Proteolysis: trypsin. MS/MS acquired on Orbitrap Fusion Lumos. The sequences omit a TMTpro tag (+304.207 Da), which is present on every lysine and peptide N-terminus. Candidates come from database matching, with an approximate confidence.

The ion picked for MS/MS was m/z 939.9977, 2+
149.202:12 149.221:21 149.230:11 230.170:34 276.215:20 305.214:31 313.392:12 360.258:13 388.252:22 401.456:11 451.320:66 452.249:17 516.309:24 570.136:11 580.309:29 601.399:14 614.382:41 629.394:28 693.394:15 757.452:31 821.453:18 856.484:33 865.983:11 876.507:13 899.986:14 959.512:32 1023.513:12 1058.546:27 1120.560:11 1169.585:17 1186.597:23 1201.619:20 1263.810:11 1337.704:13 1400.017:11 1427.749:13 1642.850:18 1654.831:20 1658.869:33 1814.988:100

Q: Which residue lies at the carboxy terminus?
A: K (lysine).

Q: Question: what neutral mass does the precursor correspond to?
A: The expression (m/z − 1.00728) × 2 evaluates to 1877.981 Da.

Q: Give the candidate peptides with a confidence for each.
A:
  M[Oxidation]QIQSDNQYK (confidence 99%)

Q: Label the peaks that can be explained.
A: 451.320: y1; 614.382: y2; 856.484: y4; 1058.546: y6; 1186.597: y7; 1427.749: y9; 452.249: b1; 580.309: b2; 693.394: b3; 821.453: b4; 1023.513: b6; 1169.585: y7-NH3; 516.309: b2-CH4SO; 629.394: b3-CH4SO; 757.452: b4-CH4SO; 959.512: b6-CH4SO; 1201.619: b8-CH4SO; 305.214: tag ion

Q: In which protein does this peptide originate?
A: Nebulin (Neb, A0A571BF58), residues 1911 to 1920.

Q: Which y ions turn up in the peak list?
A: y1, y2, y4, y6, y7 and y9.

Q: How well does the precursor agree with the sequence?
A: The error is +0.3 ppm, given a calculated m/z of 939.9974.